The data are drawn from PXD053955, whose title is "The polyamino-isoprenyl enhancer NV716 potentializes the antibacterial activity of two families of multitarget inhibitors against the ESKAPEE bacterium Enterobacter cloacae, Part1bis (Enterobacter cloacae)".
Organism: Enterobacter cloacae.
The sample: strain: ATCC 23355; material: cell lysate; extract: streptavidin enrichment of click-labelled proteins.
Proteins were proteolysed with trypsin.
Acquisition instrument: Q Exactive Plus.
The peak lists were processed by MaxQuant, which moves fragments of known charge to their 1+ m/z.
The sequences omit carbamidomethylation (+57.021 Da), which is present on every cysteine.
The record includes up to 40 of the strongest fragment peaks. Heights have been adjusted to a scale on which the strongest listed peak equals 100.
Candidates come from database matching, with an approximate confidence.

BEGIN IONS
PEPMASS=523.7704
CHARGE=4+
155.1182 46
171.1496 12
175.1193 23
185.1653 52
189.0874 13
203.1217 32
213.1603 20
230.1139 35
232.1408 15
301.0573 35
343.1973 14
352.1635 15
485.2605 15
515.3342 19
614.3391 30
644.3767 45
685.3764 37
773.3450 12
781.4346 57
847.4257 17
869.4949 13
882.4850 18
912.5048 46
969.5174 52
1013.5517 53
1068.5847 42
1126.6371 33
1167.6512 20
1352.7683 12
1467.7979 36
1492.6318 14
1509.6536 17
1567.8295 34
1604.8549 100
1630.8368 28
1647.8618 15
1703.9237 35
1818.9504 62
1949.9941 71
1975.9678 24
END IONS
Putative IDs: unidentified
Precursor neutral mass: 2091.052 Da